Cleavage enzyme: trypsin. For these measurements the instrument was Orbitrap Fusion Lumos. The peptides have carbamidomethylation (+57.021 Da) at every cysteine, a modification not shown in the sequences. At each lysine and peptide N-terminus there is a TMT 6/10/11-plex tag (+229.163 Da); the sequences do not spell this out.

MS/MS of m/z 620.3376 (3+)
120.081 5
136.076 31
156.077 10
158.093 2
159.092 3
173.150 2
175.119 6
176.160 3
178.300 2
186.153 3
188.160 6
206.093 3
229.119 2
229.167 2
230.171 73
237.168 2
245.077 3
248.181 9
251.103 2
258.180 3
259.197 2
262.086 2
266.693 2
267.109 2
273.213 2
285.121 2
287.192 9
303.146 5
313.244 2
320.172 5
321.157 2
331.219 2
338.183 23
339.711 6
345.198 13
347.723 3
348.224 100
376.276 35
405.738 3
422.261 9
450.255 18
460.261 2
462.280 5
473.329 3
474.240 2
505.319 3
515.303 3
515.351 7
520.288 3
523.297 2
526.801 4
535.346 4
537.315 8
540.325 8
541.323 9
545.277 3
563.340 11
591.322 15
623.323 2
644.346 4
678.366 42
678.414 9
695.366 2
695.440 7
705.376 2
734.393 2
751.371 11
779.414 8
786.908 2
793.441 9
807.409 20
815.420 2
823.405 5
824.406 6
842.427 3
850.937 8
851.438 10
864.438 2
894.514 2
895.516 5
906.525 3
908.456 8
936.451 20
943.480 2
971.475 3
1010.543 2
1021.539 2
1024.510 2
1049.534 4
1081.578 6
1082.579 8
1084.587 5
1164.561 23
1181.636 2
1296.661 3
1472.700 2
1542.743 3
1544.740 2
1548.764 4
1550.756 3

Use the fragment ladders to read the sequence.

The precursor ion (m/z 620.3376, charge 3+) has a neutral mass of 1857.991 Da.

We read the y series from the C-terminus, starting from water plus a proton (19.018):
y1 376.276: +357.258 = K(+229.16)
y3 695.440: +319.164 = possibly R + Y
y(n) 1181.636: +486.196 = residues left unassigned
y(n) 1296.661: +115.025 = D
Subtract the last y ion from the whole peptide (MH+): 562.34 = residues left unassigned

b ions read from the N-terminal end; the starting point is a proton (1.007):
b1 287.192: +286.185 = G with the terminal +229.16
b2 450.255: +163.063 = Y
b3 563.340: +113.085 = L/I
b4 678.366: +115.026 = D
b5 807.409: +129.043 = E
b6 936.451: +129.042 = E
b7 1049.534: +113.083 = L/I
b8 1164.561: +115.027 = D
Last b ion to MH+ minus water: 676.43 = residues left unassigned

Together the steps give GYLDEELD[319.164]K, with each open stretch written as its mass. L = Leu or Ile.

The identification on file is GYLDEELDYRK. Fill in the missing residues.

YR accounts for the 319.164 gap (calc. 319.164).
The peptide's calculated mass is 1857.988 Da.

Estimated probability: 99%
Peaks accounted for:
* 136.08 = imm Y
* 229.12 = internal-LD
* 230.17 = cleaved tag
* 245.08 = internal-DE
* 258.18 = y2-NH3 2+
* 259.20 = a1
* 266.69 = y2 2+
* 287.19 = b1
* 320.17 = internal-YR
* 339.71 = y3-NH3 2+
* 348.22 = y3 2+
* 376.28 = y1
* 405.74 = y4 2+
* 422.26 = a2
* 450.26 = b2
* 462.28 = y5 2+
* 515.35 = y2-NH3
* 526.80 = y6 2+
* 535.35 = a3
* 563.34 = b3
* 591.32 = y7 2+
* 678.37 = b4
* 678.41 = y3-NH3
* 695.44 = y3
* 705.38 = y9 2+
* 779.41 = a5
* 786.91 = y10 2+
* 793.44 = y4-NH3
* 807.41 = b5
* 906.53 = y5-NH3
* 908.46 = a6
* 936.45 = b6
* 1021.54 = a7
* 1049.53 = b7
* 1164.56 = b8
* 1181.64 = y7
* 1296.66 = y8